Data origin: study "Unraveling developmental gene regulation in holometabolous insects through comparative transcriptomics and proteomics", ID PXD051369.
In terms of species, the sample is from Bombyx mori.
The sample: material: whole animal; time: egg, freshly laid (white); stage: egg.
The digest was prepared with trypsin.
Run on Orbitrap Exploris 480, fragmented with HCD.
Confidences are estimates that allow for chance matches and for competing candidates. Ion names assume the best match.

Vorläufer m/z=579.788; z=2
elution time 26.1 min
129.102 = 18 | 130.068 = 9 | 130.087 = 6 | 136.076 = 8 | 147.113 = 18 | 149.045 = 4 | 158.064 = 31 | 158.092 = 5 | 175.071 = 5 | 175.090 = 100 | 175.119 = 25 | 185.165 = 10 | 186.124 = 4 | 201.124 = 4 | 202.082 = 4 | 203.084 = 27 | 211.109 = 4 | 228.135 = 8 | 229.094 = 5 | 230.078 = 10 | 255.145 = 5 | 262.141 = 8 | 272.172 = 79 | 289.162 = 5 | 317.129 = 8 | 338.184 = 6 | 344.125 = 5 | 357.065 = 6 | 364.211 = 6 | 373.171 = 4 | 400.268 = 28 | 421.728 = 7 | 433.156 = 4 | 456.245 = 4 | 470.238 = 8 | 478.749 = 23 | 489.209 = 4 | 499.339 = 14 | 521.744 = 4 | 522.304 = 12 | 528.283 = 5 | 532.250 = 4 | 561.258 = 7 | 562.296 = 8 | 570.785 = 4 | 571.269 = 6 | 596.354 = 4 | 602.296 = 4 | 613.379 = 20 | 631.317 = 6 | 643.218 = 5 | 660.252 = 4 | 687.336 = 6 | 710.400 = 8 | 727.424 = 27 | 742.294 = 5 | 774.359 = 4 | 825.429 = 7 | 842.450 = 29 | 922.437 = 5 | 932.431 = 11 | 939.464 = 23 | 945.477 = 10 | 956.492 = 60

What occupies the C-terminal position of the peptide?
Arginine (R)

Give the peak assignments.
175.119 is y1 +R, 272.172 is y2 +P, 400.268 is y3 +K, 499.339 is y4 +V, 613.379 is y5 +N, 727.424 is y6 +N, 364.211 is y6²⁺, 842.450 is y7 +D, 421.728 is y7²⁺, 956.492 is y8 +N, 478.749 is y8²⁺, 528.283 is y9²⁺ +V, 203.084 is b2 +CV, 317.129 is b3 +N, 158.092 is y1-NH3, 255.145 is y2-NH3, 596.354 is y5-NH3, 710.400 is y6-NH3, 825.429 is y7-NH3, 939.464 is y8-NH3, 470.238 is y8-NH3²⁺, 643.218 is b6-NH3, 175.090 is a2, 570.785 is prec-H2O²⁺, 571.269 is prec-NH3²⁺, 202.082 is int ND-CO, 229.094 is int NN, 230.078 is int ND

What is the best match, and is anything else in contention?
1. CVNDNNVKPR: very high

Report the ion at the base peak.
The peak at m/z 175.090 comes from a2, that is, the first 2 residues (CV), charge 1+, minus CO.